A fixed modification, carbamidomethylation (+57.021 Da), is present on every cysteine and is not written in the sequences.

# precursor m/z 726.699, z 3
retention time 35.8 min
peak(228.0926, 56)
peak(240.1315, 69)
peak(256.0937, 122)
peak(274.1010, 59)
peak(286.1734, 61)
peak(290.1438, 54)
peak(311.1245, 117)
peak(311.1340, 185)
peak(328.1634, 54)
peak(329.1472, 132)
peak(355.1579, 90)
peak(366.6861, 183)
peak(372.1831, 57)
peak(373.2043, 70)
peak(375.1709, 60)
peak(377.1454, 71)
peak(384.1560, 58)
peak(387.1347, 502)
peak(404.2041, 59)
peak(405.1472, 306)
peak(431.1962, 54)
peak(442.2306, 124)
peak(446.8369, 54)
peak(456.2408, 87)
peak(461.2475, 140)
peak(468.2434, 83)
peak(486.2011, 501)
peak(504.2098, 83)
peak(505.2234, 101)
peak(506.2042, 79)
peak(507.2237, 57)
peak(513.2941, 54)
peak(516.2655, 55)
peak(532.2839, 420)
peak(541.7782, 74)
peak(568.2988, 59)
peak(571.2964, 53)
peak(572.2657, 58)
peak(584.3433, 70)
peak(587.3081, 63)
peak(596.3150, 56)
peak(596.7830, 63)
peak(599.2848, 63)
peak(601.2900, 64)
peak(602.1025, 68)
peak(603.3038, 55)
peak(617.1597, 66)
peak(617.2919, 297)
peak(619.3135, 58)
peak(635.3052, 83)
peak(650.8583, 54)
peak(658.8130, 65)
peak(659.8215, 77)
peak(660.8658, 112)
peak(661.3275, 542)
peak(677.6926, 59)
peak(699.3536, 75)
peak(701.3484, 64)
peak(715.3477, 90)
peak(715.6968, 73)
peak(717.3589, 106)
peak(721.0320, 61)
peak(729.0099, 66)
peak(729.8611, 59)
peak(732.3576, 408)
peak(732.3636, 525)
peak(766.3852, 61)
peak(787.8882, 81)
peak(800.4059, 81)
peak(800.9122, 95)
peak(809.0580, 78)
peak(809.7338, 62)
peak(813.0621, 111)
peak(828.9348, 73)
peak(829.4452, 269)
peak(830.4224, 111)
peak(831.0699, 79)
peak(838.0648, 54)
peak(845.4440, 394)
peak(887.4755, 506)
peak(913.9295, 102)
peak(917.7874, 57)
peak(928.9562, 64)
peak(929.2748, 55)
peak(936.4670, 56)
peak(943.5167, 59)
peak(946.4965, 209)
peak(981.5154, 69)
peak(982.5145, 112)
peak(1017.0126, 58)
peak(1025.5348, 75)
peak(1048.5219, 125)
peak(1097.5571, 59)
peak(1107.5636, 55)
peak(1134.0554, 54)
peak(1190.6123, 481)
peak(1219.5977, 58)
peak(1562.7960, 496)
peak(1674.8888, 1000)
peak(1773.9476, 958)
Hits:
- ESGMVINEKPFTIAEAQSAR, probability 99%
Modified residues: none; Calculated monoisotopic mass: 2177.0787 Da; Backbone bonds with an ion: 12 of 19; Taxon: Caulobacter vibrioides; Order not shown by the fragments: E1-S2, N7-K9, P10-F11, Q17-R20
Marked peaks: 256.0937 b3-H2O, 274.1010 b3, 311.1340 int(EAQ-H2O), 329.1472 int(EAQ), 366.6861 y7^2+, 375.1709 int(SGMV), 387.1347 b4-H2O, 405.1472 b4, 461.2475 y4, 486.2011 b5-H2O, 504.2098 b5, 532.2839 y5, 587.3081 y11-NH3^2+, 599.2848 b6-H2O, 617.2919 b6, 650.8583 y12-H2O^2+, 658.8130 b12-NH3^2+, 661.3275 y6, 715.3477 y7-NH3, 721.0320 precursor-NH3^3+, 732.3636 y7, 828.9348 y15-H2O^2+, 829.4452 y15-NH3^2+, 845.4440 y8, 887.4755 y16^2+, 946.4965 y9, 981.5154 y18^2+, 1190.6123 y11, 1674.8888 y15, 1773.9476 y16

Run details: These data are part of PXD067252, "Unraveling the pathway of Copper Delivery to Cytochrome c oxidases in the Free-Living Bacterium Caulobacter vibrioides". Sample: Caulobacter vibrioides NA1000. Sample conditions: strain: NA1000; material: whole cells. Digestion of the proteins employed trypsin. Mass spectrometer: timsTOF Pro.